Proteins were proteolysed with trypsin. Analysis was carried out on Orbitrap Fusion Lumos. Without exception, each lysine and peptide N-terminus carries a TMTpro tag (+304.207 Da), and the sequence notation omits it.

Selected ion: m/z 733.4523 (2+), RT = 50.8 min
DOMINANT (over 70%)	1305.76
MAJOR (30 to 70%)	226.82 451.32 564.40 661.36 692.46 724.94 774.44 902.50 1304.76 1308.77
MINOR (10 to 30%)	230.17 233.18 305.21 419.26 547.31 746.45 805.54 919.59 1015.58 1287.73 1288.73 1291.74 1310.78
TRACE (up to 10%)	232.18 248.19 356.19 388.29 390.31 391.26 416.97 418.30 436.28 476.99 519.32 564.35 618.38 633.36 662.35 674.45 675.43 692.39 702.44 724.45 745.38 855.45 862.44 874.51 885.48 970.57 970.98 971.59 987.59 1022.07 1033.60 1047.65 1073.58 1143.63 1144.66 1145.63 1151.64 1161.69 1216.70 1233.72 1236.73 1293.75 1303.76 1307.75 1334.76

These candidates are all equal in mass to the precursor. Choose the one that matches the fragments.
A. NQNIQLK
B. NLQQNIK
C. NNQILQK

A, i.e. NQNIQLK. Matching b and y ions: 12 for A, 6 for B and 8 for C.

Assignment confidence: 99%
Peak annotations:
y1	451.32
y2	564.40
y3	692.46
y4	805.54
y5	919.59
y6	1047.65
b1	419.26
b2	547.31
b3	661.36
b4	774.44
b5	902.50
b6	1015.58
y3-H2O	674.45
y3-NH3	675.43
b5-NH3	885.48
a1	391.26
a2	519.32
a3	633.36
a4	746.45
a5	874.51
a6	987.59
precursor-H2O²⁺	724.45
precursor-NH3²⁺	724.94
internal QNI	356.19
tag ion	305.21